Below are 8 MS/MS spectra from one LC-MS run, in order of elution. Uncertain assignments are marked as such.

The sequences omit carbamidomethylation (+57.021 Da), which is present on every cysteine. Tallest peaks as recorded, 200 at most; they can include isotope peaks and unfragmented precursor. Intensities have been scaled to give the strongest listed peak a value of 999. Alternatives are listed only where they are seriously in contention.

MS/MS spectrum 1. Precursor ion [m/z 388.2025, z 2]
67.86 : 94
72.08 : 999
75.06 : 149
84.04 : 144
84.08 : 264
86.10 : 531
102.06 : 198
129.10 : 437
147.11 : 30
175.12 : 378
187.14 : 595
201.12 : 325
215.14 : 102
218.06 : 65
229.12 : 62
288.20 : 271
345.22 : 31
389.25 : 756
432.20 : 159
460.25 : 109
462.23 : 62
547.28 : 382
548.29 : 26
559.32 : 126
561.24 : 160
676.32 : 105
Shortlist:
1. IDSDGLR (45%)
2. VEGSDLR (40%)
More than one peptide fits the precursor and some of the fragments.
Ion assignments, taking the likeliest candidate:
* 86.10 = Imm-L/I
* 175.12 = y1
* 201.12 = a2
* 229.12 = b2
* 288.20 = y2
* 345.22 = y3
* 460.25 = y4
* 547.28 = y5
* 548.29 = y5 13C

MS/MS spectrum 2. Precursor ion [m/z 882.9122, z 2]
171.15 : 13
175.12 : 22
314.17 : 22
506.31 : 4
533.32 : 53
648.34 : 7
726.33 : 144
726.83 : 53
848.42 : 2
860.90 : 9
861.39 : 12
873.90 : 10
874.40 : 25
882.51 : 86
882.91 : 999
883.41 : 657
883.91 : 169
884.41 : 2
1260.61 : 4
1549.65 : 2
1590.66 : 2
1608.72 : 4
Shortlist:
1. VVDMSQQEAEDTTRR (90%)
Mods: none | Mass error: -0.6 ppm
Ion assignments:
* 171.15 = a2
* 175.12 = y1
* 314.17 = b3
* 533.32 = y4
* 648.34 = y5
* 726.33 = y12^2
* 726.83 = y12^2 13C
* 848.42 = y7
* 873.90 = precursor-H2O^2
* 874.40 = precursor-NH3^2
* 882.91 = precursor^2
* 883.41 = precursor^2 13C
* 883.91 = precursor^2 13C2
* 884.41 = precursor^2 13C3
* 1549.65 = y13-NH3

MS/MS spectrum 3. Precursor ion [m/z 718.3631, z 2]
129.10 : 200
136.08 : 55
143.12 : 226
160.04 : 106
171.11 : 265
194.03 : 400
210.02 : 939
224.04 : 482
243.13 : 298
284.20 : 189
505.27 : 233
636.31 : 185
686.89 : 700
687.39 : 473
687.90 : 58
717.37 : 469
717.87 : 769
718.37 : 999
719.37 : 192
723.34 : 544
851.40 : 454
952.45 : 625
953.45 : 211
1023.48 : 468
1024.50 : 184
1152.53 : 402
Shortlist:
1. GIIEATQSMGATTR (98%)
Mods: none | Mass error: -1.4 ppm
Ion assignments:
* 143.12 = a2
* 171.11 = b2
* 243.13 = int. IE
* 284.20 = b3
* 505.27 = y5
* 636.31 = y6
* 723.34 = y7
* 851.40 = y8
* 952.45 = y9
* 953.45 = y9 13C
* 1023.48 = y10
* 1024.50 = y10 13C
* 1152.53 = y11

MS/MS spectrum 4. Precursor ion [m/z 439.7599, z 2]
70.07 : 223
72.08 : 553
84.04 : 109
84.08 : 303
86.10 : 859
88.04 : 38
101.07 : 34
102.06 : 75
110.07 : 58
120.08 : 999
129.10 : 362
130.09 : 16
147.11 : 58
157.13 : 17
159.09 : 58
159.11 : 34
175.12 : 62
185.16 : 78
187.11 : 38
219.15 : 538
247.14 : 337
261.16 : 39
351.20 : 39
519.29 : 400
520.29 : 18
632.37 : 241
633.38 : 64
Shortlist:
1. FVIPAGFK (70%)
Ion assignments:
* 70.07 = Imm-P
* 72.08 = Imm-V
* 84.08 = Imm-K-NH3
* 86.10 = Imm-L/I
* 120.08 = Imm-F
* 129.10 = y1-H2O
* 130.09 = y1-NH3
* 147.11 = y1
* 219.15 = a2
* 247.14 = b2
* 351.20 = y3
* 519.29 = y5
* 520.29 = y5 13C
* 632.37 = y6
* 633.38 = y6 13C

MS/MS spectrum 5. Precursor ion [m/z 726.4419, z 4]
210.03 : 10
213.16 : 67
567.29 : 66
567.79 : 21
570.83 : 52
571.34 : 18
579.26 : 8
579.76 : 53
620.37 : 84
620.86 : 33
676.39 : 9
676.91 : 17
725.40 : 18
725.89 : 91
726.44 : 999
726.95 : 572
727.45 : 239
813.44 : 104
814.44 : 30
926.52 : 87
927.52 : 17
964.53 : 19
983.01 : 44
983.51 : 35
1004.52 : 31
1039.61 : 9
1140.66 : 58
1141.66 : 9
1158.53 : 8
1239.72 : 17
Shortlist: no peptide assigned

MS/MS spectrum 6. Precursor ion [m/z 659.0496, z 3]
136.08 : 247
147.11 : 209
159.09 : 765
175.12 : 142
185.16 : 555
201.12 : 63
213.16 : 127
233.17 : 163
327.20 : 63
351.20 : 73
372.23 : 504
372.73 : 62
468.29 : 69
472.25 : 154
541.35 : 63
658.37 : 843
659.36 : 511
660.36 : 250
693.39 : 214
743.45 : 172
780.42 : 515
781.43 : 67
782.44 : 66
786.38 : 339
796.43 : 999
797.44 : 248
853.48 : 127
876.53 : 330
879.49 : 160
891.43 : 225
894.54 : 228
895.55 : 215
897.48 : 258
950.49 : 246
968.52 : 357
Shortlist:
1. ERLLPLATIATPNLPEAR (90%)
Mods: none | Mass error: +0.4 ppm
Ion assignments:
* 175.12 = y1
* 472.25 = y4
* 796.43 = y7
* 797.44 = y7 13C
* 876.53 = b8-H2O
* 894.54 = b8
* 895.55 = b8 13C
* 897.48 = y8
* 968.52 = y9

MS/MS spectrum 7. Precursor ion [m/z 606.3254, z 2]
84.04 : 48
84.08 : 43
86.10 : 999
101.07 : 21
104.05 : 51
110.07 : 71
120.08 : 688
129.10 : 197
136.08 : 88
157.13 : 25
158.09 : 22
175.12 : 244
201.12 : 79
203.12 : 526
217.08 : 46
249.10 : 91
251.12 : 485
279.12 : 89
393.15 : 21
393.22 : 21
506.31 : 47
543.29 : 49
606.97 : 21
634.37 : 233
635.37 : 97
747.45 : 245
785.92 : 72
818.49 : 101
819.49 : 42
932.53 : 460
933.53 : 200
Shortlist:
1. FMNALQLFAR with an M+1 precursor (90%)
Mods: none
Ion assignments:
* 84.04 = Imm-Q-NH3
* 86.10 = Imm-L/I
* 101.07 = Imm-Q
* 104.05 = Imm-M
* 120.08 = Imm-F
* 158.09 = y1-NH3
* 175.12 = y1
* 251.12 = a2
* 279.12 = b2
* 393.22 = y3
* 506.31 = y4
* 634.37 = y5
* 635.37 = y5 13C
* 747.45 = y6
* 818.49 = y7
* 819.49 = y7 13C
* 932.53 = y8
* 933.53 = y8 13C

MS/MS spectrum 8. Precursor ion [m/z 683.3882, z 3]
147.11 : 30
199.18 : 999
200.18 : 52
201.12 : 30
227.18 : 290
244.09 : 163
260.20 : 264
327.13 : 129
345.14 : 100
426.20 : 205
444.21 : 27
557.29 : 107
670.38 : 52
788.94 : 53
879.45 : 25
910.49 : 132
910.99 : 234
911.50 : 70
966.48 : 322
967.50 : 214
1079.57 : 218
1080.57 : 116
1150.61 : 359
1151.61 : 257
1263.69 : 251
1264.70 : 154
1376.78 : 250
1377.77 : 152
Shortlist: unidentified

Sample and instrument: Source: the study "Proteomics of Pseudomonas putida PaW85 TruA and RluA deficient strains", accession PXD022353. Material from Pseudomonas putida KT2440 was analysed. Digested with trypsin. The instrument in this experiment was LTQ Orbitrap XL.